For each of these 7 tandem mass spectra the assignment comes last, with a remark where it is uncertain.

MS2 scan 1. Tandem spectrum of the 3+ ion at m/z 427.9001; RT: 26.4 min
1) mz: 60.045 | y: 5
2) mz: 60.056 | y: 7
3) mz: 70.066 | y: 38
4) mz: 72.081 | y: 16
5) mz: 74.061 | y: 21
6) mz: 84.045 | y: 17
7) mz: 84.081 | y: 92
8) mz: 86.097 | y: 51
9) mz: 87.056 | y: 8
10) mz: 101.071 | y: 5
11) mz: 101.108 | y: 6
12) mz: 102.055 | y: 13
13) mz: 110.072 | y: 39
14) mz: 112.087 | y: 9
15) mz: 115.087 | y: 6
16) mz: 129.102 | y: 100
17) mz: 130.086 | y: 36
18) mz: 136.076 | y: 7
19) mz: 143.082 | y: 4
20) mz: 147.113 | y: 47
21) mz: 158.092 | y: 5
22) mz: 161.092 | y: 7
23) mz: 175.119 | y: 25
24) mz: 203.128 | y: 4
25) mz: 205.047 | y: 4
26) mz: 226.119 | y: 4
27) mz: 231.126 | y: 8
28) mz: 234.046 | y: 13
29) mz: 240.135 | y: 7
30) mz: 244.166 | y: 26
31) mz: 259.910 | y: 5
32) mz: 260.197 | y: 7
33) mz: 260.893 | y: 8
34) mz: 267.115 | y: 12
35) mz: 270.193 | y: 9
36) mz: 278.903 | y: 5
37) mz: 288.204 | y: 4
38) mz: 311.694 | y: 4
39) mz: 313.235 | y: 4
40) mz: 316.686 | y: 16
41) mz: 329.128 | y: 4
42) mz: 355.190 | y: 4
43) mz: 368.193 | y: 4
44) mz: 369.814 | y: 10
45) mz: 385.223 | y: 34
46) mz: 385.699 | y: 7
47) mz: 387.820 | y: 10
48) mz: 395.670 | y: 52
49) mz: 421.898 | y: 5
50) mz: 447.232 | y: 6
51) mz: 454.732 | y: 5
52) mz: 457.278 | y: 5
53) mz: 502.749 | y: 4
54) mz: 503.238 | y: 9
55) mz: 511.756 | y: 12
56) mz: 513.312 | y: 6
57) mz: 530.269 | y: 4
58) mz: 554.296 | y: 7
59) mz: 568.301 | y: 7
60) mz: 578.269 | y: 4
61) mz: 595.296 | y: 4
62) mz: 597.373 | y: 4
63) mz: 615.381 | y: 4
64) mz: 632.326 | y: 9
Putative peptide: RLN[+0.9840]KHEENLK [98%]
Fragment assignments: y1 (147.113), y1^2 (74.061), y2 (260.197), y5 (632.326), b2 (270.193), b3 (385.223), b4 (513.312), b7^2 (454.732), b8^2 (511.756), b9^2 (568.301), y1-18 (129.102), y1-17 (130.086), y9-18^2 (554.296), b3-17 (368.193), b5-18^2 (316.686), b8-18^2 (502.749), b8-17^2 (503.238), p-18^3 (421.898), imm. E-18 (84.045), imm. K-17 (84.081), imm. L/I (86.097), imm. N (87.056), imm. K (101.108), imm. E (102.055), imm. H (110.072), imm. R-17 (112.087)

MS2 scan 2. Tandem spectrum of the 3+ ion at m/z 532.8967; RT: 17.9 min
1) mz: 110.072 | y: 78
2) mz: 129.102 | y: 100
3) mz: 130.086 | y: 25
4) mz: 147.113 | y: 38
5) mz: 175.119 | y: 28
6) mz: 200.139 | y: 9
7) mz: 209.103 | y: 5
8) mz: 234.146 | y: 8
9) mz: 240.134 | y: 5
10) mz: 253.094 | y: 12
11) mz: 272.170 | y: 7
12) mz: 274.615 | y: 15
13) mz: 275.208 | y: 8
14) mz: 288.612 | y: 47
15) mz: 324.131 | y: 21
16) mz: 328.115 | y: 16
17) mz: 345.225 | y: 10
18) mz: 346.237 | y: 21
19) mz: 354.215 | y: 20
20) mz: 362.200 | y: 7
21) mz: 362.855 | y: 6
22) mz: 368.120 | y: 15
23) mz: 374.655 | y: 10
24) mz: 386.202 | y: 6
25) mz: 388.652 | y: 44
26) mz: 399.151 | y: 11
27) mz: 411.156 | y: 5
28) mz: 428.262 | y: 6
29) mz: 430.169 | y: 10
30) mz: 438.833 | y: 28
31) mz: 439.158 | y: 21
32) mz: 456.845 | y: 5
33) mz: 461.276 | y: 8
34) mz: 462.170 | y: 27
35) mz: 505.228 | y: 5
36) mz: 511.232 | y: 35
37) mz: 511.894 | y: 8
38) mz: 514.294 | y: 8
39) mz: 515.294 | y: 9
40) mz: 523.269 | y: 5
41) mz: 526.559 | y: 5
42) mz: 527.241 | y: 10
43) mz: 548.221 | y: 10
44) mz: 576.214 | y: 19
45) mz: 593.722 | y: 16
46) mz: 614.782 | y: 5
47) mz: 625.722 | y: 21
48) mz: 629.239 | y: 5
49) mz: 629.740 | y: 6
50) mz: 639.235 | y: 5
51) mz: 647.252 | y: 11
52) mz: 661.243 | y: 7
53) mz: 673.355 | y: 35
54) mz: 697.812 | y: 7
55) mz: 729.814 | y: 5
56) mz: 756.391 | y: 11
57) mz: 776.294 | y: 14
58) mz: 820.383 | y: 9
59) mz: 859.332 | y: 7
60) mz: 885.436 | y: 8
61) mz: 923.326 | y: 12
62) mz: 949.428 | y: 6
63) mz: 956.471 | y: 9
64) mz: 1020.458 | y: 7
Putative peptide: HDDAHAEM[+15.9949]PDDAKK at M+1 [99%]
Fragment assignments: y1 (147.113), y2 (275.208), y4 (461.276), y6 (673.355), y7 (820.383), y8 (949.428), y9 (1020.458), y11^2 (614.782), y13^2 (729.814), b2 (253.094), b3 (368.120), b4 (439.158), b5 (576.214), b5^2 (288.612), b6 (647.252), b6^2 (324.131), b7 (776.294), b7^2 (388.652), b8 (923.326), b8^2 (462.170), b11^2 (625.722), b12^2 (661.243), y1-18 (129.102), y1-17 (130.086), y7-64 (756.391), y8-64 (885.436), y9-64 (956.471), y13-64^2 (697.812), b6-18 (629.239), b8-64 (859.332), a5 (548.221), p-64^3 (511.232), p-18^3 (526.559), internal AK (200.139), internal AH (209.103), internal PDD (328.115), internal PDDA (399.151), imm. H (110.072)

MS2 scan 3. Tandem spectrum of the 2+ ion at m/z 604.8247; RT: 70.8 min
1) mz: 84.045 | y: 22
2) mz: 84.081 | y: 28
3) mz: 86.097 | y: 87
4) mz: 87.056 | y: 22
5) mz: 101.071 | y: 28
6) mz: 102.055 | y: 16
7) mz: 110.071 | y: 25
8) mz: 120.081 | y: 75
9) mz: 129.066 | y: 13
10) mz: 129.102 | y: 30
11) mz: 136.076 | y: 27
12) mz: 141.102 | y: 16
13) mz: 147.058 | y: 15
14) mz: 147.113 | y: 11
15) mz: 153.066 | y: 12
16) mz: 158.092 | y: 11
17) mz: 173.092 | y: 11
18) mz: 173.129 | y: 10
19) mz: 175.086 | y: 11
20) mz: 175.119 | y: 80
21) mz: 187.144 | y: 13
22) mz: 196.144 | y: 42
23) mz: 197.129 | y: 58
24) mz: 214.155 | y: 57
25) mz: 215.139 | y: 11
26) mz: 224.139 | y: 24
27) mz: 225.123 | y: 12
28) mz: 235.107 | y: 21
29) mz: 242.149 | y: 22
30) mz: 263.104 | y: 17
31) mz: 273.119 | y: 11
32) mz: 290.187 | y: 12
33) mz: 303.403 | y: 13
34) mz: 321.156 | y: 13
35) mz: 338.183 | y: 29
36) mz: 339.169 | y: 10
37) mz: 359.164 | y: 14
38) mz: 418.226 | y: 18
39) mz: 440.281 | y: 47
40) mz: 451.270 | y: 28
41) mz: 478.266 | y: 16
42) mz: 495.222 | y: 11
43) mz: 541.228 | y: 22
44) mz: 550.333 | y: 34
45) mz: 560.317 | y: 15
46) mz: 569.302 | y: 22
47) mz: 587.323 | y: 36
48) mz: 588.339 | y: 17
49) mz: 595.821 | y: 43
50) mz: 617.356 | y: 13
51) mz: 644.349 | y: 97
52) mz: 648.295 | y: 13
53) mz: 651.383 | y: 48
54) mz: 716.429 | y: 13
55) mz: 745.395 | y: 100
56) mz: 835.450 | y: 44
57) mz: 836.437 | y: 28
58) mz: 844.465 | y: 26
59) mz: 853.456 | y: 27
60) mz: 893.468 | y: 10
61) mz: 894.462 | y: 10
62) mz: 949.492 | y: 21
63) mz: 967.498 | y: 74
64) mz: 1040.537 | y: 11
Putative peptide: QINW[+15.9949]TVLYR [75%]
Fragment assignments: y1 (175.119), y2 (338.183), y3 (451.270), y4 (550.333), y5 (651.383), y6 (853.456), y7 (967.498), b2 (242.149), y1-17 (158.092), y2-17 (321.156), y6-18 (835.450), y6-17 (836.437), y6-18^2 (418.226), y7-18 (949.492), b2-18 (224.139), b2-17 (225.123), b3-17 (339.169), a1 (101.071), a2 (214.155), p-18^2 (595.821), imm. Q-17 (84.045), imm. L/I (86.097), imm. N (87.056), imm. Y (136.076)

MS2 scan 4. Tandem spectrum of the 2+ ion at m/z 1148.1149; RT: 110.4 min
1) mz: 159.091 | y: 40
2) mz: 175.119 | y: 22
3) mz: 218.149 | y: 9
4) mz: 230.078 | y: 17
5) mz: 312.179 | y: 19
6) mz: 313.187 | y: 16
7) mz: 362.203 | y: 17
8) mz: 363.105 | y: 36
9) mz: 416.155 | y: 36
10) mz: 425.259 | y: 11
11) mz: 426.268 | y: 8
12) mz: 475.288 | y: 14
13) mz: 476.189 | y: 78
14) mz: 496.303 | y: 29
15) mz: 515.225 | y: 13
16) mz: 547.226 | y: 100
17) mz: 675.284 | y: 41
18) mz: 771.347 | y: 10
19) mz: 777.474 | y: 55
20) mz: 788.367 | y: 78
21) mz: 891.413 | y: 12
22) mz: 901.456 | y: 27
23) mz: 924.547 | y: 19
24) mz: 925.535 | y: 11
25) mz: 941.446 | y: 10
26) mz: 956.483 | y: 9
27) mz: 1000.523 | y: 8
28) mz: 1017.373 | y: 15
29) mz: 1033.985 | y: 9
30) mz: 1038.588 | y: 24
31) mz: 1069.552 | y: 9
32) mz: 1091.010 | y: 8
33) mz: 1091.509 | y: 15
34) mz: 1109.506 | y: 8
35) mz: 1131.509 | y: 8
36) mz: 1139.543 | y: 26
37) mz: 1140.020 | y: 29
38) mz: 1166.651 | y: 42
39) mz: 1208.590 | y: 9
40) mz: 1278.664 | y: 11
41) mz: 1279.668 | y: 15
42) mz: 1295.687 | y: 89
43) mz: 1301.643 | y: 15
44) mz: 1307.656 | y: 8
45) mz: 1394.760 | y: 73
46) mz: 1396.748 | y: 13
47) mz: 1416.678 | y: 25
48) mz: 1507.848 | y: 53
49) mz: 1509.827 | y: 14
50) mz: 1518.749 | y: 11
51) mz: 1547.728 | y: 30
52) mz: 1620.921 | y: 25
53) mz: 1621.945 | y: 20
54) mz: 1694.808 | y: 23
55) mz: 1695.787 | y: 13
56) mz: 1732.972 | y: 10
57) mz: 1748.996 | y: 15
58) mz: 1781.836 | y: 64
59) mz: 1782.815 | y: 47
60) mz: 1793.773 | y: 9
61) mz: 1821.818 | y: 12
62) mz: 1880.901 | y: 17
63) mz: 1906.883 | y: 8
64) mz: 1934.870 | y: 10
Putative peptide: C[+57.0215]MALAQLLVEQNFPAIAIHR [99%]
Fragment assignments: y1 (175.119), y2 (312.179), y3 (425.259), y4 (496.303), y7 (777.474), y8 (924.547), y9 (1038.588), y10 (1166.651), y11 (1295.687), y12 (1394.760), y13 (1507.848), y14 (1620.921), y15 (1748.996), b5 (547.226), b6 (675.284), b7 (788.367), b8 (901.456), b9 (1000.523), b13 (1518.749), y11-17 (1278.664), b7-17 (771.347), internal LAQ (313.187), y11-17 13C (1279.668)

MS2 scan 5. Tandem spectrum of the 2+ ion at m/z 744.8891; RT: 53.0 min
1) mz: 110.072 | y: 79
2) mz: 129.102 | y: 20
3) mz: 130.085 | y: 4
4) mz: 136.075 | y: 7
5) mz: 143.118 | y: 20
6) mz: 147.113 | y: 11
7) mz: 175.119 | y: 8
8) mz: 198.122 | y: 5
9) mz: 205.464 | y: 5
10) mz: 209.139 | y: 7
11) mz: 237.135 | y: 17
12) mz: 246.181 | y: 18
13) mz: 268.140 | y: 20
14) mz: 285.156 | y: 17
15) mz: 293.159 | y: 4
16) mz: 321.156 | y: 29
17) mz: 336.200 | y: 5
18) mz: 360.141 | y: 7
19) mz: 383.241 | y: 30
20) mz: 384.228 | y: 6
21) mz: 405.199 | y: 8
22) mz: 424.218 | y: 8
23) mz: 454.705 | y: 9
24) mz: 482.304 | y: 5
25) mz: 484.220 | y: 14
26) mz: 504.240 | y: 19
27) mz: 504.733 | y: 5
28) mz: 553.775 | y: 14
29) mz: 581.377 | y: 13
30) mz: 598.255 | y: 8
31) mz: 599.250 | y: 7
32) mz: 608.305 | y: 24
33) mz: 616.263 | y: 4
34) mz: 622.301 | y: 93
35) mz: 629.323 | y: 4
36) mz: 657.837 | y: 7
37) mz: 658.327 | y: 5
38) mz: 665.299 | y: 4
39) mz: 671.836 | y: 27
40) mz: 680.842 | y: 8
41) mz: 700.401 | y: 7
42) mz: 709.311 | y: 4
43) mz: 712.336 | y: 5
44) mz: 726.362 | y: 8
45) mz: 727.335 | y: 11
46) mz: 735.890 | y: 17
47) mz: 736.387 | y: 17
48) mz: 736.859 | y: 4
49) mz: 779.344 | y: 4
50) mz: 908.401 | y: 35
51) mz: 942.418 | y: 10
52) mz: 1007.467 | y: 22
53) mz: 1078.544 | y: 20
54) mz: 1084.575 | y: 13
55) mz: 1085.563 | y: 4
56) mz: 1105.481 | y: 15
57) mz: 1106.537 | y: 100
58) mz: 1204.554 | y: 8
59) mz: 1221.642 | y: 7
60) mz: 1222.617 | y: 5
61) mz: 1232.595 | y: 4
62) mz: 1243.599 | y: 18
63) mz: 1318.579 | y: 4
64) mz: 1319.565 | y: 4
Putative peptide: [-18.0106]-ERHPGSFDVVHVK [70%]
Fragment assignments: y1 (147.113), y2 (246.181), y3 (383.241), y4 (482.304), y5 (581.377), y10 (1084.575), y11 (1221.642), b2 (268.140), b3 (405.199), b8 (908.401), b8^2 (454.705), b9 (1007.467), b9^2 (504.240), b10 (1106.537), b10^2 (553.775), b11 (1243.599), b11^2 (622.301), b12^2 (671.836), y1-18 (129.102), y1-17 (130.085), a10 (1078.544), p-18^2 (735.890), internal VH-28 (209.139), internal VH (237.135), internal VVH (336.200), imm. H (110.072), p-18^2 13C (736.387)

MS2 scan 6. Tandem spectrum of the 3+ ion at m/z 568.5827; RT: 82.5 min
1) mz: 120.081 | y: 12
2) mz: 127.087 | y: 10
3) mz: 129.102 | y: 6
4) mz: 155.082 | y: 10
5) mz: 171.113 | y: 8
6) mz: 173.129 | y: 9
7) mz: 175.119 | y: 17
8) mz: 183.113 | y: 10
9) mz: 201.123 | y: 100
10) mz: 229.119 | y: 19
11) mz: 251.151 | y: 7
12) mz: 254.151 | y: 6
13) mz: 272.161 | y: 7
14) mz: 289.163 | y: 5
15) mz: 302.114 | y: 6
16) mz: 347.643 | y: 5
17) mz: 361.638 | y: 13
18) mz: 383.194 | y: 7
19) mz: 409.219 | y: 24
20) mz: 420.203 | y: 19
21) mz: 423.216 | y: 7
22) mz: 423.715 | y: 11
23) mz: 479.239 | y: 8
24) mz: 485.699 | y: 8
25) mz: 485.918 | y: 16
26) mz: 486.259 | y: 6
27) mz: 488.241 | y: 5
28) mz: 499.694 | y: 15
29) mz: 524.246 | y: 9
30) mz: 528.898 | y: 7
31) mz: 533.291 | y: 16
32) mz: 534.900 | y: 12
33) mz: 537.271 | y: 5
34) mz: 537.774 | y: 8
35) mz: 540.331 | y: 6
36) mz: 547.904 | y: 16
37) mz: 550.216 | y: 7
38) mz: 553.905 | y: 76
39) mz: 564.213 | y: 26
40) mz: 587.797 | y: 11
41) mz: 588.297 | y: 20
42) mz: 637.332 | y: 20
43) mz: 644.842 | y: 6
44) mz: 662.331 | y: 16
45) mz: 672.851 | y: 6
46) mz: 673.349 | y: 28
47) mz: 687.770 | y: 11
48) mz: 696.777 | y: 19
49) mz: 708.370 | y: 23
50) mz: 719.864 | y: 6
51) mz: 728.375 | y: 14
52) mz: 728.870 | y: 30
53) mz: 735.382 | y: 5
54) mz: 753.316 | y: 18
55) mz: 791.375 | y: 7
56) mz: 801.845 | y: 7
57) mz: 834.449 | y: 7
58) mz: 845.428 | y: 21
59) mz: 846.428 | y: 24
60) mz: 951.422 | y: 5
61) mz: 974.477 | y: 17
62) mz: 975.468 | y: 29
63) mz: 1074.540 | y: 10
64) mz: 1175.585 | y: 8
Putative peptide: TPLSEAEFEEIMNR and a calcium ion in place of two protons (+37.947 Da), position not fixed by the fragments [90%]
Fragment assignments: y1 (175.119), y2 (289.163), y3 (420.203), y4 (533.291), y5 (662.331), y6 (791.375), y11^2 (696.777), y12^2 (753.316), y13^2 (801.845), y13^3 (534.900), y11-18^2 (687.770), a2 (171.113), imm. F (120.081)

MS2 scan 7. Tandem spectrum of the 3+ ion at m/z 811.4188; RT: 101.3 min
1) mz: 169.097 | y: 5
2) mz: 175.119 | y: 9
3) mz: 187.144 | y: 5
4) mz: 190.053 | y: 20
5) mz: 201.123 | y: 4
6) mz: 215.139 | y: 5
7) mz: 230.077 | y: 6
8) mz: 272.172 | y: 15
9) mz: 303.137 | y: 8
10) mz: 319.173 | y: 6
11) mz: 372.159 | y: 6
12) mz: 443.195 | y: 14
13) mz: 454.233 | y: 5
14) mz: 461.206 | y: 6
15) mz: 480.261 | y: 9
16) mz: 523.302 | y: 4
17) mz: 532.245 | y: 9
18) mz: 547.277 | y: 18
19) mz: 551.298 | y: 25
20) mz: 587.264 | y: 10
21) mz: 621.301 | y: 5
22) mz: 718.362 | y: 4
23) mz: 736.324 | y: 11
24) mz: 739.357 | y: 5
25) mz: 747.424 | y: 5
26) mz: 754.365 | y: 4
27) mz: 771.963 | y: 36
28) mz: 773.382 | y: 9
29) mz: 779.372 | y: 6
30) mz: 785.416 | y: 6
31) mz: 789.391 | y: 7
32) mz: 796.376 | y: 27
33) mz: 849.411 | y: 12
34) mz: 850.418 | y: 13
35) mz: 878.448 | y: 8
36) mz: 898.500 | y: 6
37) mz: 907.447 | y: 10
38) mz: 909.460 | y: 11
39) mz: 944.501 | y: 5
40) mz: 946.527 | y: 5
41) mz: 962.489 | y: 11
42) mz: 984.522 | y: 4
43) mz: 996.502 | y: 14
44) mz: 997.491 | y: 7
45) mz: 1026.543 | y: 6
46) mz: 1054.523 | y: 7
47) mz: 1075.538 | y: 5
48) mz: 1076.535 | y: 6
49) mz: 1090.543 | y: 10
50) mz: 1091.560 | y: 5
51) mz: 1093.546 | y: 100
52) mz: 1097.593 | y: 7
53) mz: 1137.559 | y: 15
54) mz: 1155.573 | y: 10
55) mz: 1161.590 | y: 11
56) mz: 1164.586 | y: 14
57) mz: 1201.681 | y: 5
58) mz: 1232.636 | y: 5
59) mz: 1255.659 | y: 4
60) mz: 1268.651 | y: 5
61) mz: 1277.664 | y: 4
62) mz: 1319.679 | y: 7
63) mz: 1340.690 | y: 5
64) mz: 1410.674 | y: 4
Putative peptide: APPWVPAMGFTLAPSLGC[+71.0371]FVGSR [70%]
Fragment assignments: y1 (175.119), y3 (319.173), y6 (739.357), y7 (796.376), y8 (909.460), y9 (996.502), y10 (1093.546), y10^2 (547.277), y11 (1164.586), y12 (1277.664), b2 (169.097), b5 (551.298), b8 (850.418), b9 (907.447), b10 (1054.523), b11 (1155.573), b12 (1268.651), y10-18 (1075.538), b11-18 (1137.559), a5 (523.302), internal TL-28 (187.144), internal SL (201.123), internal TL (215.139), internal PPWV (480.261), y10-18 13C (1076.535)

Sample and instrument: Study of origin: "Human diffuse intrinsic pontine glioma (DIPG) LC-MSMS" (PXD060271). The biological source of the sample is Homo sapiens. Digest: trypsin. Acquisition: HCD on Q Exactive HF.